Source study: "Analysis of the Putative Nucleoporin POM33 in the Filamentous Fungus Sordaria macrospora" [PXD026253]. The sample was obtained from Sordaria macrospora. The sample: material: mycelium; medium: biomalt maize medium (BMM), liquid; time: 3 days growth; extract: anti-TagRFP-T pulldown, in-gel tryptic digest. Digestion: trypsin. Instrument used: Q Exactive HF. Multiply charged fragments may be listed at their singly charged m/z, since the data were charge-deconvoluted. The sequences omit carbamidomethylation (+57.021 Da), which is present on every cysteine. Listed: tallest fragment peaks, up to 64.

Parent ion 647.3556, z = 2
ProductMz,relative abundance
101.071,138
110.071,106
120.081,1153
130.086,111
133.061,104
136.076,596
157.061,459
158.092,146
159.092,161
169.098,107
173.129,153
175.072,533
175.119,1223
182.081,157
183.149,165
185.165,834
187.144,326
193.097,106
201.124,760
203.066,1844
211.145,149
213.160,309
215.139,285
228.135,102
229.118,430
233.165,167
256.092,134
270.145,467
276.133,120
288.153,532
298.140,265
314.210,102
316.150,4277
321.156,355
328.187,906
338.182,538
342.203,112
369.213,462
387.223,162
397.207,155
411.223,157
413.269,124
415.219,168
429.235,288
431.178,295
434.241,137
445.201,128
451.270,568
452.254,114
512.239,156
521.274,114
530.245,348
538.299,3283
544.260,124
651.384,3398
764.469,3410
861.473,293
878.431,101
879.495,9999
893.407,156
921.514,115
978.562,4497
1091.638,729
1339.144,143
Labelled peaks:
175.119: y1
338.182: y2
451.270: y3
538.299: y4
651.384: y5
764.469: y6
879.495: y7
978.562: y8
1091.638: y9
203.066: b2
316.150: b3
415.219: b4
530.245: b5
158.092: y1-NH3
321.156: y2-NH3
434.241: y3-NH3
521.274: y4-NH3
298.140: b3-H2O
397.207: b4-H2O
512.239: b5-H2O
175.072: a2
288.153: a3
387.223: a4
173.129: int. LS-CO
185.165: int. LV-CO
201.124: int. LS
213.160: int. LV
229.118: int. DL
314.210: int. LLS
328.187: int. DLV
342.203: int. DLL
429.235: int. DLLS
136.076: Y immonium
Hits:
- SDLVDLLSLYR (0.99)
Bonds covered: 9 of 10
Source protein: homocitrate synthase (SMACR_00737, A0A8S8ZY16)
Position in protein: 177-187
Measured neutral mass: 1292.697 Da